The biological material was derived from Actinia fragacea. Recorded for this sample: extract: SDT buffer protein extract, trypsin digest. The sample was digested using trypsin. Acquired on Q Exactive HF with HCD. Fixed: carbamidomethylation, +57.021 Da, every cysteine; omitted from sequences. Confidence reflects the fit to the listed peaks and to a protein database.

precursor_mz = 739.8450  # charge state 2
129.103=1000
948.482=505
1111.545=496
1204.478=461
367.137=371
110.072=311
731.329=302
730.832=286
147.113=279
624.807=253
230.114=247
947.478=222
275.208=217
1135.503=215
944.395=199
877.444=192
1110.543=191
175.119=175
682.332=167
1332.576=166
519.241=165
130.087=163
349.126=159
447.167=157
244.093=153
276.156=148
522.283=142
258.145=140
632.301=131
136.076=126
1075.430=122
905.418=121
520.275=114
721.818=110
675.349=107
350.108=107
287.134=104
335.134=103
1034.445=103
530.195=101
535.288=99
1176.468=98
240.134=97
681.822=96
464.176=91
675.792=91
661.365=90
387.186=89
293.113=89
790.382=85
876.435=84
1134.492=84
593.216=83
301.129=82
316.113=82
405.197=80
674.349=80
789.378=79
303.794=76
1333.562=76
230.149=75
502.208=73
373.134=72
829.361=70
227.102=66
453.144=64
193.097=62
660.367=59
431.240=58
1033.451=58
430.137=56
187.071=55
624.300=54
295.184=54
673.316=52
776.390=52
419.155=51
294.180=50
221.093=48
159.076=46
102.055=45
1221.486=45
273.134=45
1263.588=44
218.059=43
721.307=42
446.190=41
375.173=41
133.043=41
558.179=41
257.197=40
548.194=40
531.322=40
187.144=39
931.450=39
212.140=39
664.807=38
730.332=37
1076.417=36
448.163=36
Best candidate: DAEIERDDMEKK, probability 0.99
Intensity explained: 32%
Neutral mass: 1477.675 Da
Peak assignments: y1-H2O = 129.103, b10 = 1204.478, p-NH3++ = 731.329, p-H2O++ = 730.832, y1 = 147.113, y2 = 275.208, b8 = 944.395, y11++ = 682.332, b11 = 1332.576, y1-NH3 = 130.087, y5-H2O = 632.301, b9 = 1075.430, y4 = 535.288, b3 = 316.113, b7 = 829.361, y8-NH3 = 1033.451, b2 = 187.071, y11-H2O++ = 673.316, a2 = 159.076, Imm-E = 102.055, y2-H2O = 257.197